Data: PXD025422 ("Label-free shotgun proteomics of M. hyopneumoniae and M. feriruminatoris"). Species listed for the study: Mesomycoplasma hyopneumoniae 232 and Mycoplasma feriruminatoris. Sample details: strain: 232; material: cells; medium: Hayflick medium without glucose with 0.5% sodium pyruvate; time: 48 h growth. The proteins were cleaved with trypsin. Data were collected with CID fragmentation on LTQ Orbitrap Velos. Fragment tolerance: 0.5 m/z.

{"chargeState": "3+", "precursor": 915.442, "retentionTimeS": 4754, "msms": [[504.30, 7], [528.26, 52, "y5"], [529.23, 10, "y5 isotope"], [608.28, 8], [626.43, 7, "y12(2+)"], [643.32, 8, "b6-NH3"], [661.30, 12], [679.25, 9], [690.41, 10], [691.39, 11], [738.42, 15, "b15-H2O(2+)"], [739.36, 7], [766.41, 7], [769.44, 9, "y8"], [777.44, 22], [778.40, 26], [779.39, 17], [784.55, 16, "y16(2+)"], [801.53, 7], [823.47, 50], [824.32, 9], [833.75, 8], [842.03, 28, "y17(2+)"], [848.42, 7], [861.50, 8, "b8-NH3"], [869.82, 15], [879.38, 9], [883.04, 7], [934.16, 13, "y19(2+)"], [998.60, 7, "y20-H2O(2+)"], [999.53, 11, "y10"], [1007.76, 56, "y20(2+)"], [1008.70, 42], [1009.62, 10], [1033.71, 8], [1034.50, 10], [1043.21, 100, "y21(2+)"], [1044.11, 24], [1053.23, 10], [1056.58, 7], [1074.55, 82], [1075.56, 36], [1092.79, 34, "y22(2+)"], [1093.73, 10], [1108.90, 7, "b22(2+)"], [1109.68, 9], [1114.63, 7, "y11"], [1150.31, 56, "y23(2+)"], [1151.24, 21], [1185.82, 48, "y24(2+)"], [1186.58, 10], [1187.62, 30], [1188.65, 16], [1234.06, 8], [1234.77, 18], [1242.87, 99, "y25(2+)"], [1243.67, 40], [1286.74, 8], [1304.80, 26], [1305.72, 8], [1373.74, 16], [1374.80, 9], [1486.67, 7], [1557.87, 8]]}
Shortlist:
1. M(ox)INADVAFAIDTGASHDTEGAIPGVQK	0.99
Modifications: oxidation on M1 | Chemical formula: C117H186N32O42S | Calculated monoisotopic mass: 2743.3123 Da | Cleavages seen: 14 of 26 | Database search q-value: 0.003 | Protein: Endo-1,4-beta-glucanase (celM, Q601F0) | Residues: 224-250 | Precursor neutral mass: 2743.304 Da